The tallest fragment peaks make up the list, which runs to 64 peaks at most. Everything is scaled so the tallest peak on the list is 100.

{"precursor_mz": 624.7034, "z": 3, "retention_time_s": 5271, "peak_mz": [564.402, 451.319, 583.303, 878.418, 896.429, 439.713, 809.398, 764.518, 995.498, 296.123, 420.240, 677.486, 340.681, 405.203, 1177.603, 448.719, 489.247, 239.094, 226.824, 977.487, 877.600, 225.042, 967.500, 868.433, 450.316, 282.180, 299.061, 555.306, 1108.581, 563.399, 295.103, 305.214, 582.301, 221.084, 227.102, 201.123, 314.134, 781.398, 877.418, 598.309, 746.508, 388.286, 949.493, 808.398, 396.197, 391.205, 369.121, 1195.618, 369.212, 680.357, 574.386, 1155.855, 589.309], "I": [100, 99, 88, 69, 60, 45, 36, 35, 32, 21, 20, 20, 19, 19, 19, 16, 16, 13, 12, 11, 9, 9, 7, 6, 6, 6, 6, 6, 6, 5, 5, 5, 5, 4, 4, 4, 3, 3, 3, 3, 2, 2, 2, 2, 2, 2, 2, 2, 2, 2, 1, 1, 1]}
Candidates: {"[TMTpro]-DYPESVLSLIK[TMTpro]": "99%"}
Chemical formula: C74[13C]14H144N14[15N]4O25; Mass error: -0.9 ppm; Intensity explained: 76%; Cleavages seen: 10 of 10; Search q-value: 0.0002; Source protein: Uncharacterized protein (Bd0991, Q6MP73); Residues: 63-73; Protein's organism: Bdellovibrio bacteriovorus; Order taken from the database: none
Marked peaks: 201.123 is internal-LS, 227.102 is internal-PE, 296.123 is internal-PES-H2O, 305.214 is tag ion, 314.134 is internal-PES, 420.240 is b1, 451.319 is y1, 555.306 is a2, 564.402 is y2, 583.303 is b2, 677.486 is y3, 680.357 is b3, 746.508 is y4-H2O, 764.518 is y4, 781.398 is a4, 809.398 is b4, 868.433 is a5, 877.600 is y5, 878.418 is b5-H2O, 896.429 is b5, 967.500 is a6, 977.487 is b6-H2O, 995.498 is b6, 1108.581 is b7, 1177.603 is b8-H2O, 1195.618 is b8

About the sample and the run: The material is from Bdellovibrio bacteriovorus HD100. Sample conditions: strain: HD100 and K-12 MG1655; material: cell pellet; genotype: wild type; medium: Ca/HEPES buffer. Cleavage enzyme: trypsin. Measured on Orbitrap Fusion Lumos.